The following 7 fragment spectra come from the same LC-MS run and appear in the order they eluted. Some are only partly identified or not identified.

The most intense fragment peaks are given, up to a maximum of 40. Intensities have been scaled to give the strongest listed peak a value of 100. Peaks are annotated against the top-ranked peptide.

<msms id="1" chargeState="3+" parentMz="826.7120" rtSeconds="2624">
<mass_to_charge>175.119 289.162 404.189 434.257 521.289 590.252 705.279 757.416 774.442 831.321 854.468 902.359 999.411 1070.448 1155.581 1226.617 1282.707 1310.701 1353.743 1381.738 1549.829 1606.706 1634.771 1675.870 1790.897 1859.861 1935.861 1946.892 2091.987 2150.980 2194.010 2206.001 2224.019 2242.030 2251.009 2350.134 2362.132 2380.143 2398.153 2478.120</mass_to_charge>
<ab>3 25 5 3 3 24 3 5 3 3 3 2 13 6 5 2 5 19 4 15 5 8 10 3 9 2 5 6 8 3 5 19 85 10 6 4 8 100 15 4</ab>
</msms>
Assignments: 175.119 = y1, 289.162 = y3, 404.189 = y4, 590.252 = y6, 705.279 = y7, 434.257 = b1, 521.289 = b2, 774.442 = b4, 1310.701 = b10, 1381.738 = b11, 1549.829 = b13, 831.321 = y9-98, 902.359 = y10-98, 999.411 = y11-98, 1070.448 = y12-98, 1606.706 = y18-98, 1859.861 = y20-98, 1946.892 = y21-98, 757.416 = b4-17, 854.468 = b5-17, 1675.870 = b15-98, 1790.897 = b16-98, 2091.987 = b19-98, 1282.707 = a10, 1353.743 = a11, 2478.120 = p
Sequences that fit: {"[TMTpro]-ESPRPPAAAEAPAGS[Phospho]DGEDGGR": "99%"}
Stretches of unproven order: P3-R4, P5-E10, P12-A13, G14-S15, G17-E18

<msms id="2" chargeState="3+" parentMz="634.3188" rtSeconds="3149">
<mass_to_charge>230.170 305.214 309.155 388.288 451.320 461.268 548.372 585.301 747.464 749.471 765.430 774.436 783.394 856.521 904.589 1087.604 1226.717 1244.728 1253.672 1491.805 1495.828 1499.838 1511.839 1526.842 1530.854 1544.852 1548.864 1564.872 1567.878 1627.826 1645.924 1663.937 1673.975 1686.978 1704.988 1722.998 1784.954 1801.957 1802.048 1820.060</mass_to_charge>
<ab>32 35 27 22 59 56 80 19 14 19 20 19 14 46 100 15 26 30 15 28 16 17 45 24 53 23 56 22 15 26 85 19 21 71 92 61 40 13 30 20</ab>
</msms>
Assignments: 451.320 = y1, 904.589 = y5, 1244.728 = y9-98, 461.268 = b2-98, 305.214 = tag ion
Sequences that fit: {"[TMTpro]-SS[Phospho]PSSS[Phospho]PSLRK[TMTpro]": "55%", "[TMTpro]-SS[Phospho]PSS[Phospho]SPSLRK[TMTpro]": "10%", "[TMTpro]-SS[Phospho]PS[Phospho]SSPSLRK[TMTpro]": "10%", "[TMTpro]-S[Phospho]SPSSS[Phospho]PSLRK[TMTpro]": "5%"}
The fragments leave the site open.

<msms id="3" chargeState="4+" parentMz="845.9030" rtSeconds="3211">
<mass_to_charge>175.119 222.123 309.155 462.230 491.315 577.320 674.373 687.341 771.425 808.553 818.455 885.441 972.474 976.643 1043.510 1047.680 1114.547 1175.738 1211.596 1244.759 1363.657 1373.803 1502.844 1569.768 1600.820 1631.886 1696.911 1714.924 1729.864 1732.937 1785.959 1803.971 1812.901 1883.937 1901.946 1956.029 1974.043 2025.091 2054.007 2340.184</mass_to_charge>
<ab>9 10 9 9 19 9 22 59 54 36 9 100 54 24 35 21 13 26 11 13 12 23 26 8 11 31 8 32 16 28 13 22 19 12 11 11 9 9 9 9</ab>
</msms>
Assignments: 175.119 = y1, 462.230 = y4, 687.341 = y6, 885.441 = y8, 972.474 = y9, 1043.510 = y10, 1114.547 = y11, 1211.596 = y12, 808.553 = b2, 976.643 = b4, 1047.680 = b5, 1175.738 = b6, 1600.820 = b9, 1729.864 = b10, 1901.946 = b12, 1244.759 = b7-98, 1373.803 = b8-98, 1502.844 = b9-98, 1631.886 = b10-98, 1732.937 = b11-98, 1812.901 = b11-18, 1803.971 = b12-98, 1883.937 = b12-18
Sequences that fit: {"[TMTpro]-AK[TMTpro]PAAQS[Phospho]EEETATS[Phospho]PAASPTPQSAER": "90%", "[TMTpro]-AK[TMTpro]PAAQS[Phospho]EEETAT[Phospho]SPAASPTPQSAER": "5%"}
The fragments leave the site open.
Stretches of unproven order: A1-K2, P3-A4, S7-E9, T11-A12, T13-S14, P19-T20, P21-Q22, S23-E25

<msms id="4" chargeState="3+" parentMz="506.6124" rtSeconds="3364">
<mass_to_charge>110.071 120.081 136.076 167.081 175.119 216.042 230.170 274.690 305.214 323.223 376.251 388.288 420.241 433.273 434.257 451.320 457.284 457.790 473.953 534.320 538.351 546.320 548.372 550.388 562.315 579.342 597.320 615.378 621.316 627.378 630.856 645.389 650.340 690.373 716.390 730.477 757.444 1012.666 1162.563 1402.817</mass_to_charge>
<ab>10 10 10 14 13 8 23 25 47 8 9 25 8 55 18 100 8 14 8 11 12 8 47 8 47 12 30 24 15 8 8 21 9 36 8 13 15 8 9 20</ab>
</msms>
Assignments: 451.320 = y1, 548.372 = y2, 274.690 = y2(2+), 433.273 = b1, 562.315 = b2, 690.373 = b3, 730.477 = y4-98, 534.320 = a2, 473.953 = p-98(3+), 305.214 = tag ion
Sequences that fit: {"[TMTpro]-QEQLS[Phospho]PK[TMTpro]": "99%"}
Stretches of unproven order: L4-S5

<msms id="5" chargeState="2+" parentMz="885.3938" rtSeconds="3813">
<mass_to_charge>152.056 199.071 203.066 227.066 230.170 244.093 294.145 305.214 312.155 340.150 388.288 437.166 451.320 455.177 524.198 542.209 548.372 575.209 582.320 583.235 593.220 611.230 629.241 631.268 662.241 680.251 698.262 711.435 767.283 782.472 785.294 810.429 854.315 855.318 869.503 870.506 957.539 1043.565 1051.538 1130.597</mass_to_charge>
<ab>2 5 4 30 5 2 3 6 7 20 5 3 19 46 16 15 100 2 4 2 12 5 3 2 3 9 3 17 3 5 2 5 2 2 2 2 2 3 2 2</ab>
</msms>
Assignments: 451.320 = y1, 548.372 = y2, 711.435 = y3, 782.472 = y4, 869.503 = y5, 1043.565 = y7, 1130.597 = y8, 227.066 = b2-98, 340.150 = b3-98, 455.177 = b4-98, 542.209 = b5-98, 629.241 = b6-98, 203.066 = int. DS, 305.214 = tag ion
Sequences that fit: {"[Acetyl]-S[Phospho]DLDSSSSSAYPK[TMTpro]": "99%"}
Stretches of unproven order: S1-S5

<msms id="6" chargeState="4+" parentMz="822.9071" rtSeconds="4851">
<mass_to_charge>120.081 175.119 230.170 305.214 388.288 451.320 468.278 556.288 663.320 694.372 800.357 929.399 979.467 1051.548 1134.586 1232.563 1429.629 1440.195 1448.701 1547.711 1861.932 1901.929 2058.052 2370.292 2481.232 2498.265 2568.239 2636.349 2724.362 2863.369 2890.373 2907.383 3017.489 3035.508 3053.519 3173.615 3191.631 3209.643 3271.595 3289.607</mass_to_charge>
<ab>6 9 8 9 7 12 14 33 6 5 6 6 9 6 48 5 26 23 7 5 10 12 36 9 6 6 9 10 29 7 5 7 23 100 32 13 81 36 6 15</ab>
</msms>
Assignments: 175.119 = y1, 556.288 = y4, 800.357 = y6, 929.399 = y7, 468.278 = b1, 694.372 = b3, 1051.548 = b6, 1232.563 = b7, 1134.586 = b7-98, 120.081 = immonium F, 305.214 = tag ion
Sequences that fit: {"[TMTpro]-YPESNRT[Phospho]PVK[TMTpro]PSSVEEEDSFFR": "75%", "[TMTpro]-YPESNRTPVK[TMTpro]PSS[Phospho]VEEEDSFFR": "5%", "[TMTpro]-YPESNRTPVK[TMTpro]PS[Phospho]SVEEEDSFFR": "5%"}
The fragments leave the site open.

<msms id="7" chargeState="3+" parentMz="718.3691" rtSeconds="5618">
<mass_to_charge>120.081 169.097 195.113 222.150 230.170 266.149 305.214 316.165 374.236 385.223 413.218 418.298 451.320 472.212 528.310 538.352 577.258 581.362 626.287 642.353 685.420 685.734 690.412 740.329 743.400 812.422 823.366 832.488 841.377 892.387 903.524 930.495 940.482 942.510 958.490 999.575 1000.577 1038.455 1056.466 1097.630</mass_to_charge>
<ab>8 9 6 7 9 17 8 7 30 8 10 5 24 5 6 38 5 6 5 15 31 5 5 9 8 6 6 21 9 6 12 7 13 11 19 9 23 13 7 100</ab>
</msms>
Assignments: 451.320 = y1, 538.352 = y2, 685.420 = y3, 832.488 = y4, 903.524 = y5, 1000.577 = y6, 1097.630 = y7, 472.212 = b1, 626.287 = b3, 740.329 = b4, 841.377 = b5, 1056.466 = b7, 528.310 = b3-98, 642.353 = b4-98, 743.400 = b5-98, 823.366 = b5-18, 958.490 = b7-98, 1038.455 = b7-18, 169.097 = int. PA, 195.113 = int. PP, 266.149 = int. PPA, 316.165 = int. PAF, 413.218 = int. PPAF, 120.081 = immonium F, 305.214 = tag ion
Sequences that fit: {"[TMTpro]-S[Phospho]PGNTSQPPAFFSK[TMTpro]": "99%"}
Stretches of unproven order: P2-G3, S6-Q7

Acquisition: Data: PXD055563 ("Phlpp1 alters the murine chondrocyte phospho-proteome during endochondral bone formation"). Taxonomy: Mus musculus. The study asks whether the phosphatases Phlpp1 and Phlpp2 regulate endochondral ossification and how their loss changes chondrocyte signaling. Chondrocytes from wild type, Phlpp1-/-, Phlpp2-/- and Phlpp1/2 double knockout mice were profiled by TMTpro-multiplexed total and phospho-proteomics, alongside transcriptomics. Conditions of this sample: material: chondrocytes; extract: phosphopeptide enriched (Fe-NTA); fraction: 05. Proteins were subjected to digestion with trypsin. The measurements were made on Orbitrap Fusion Lumos.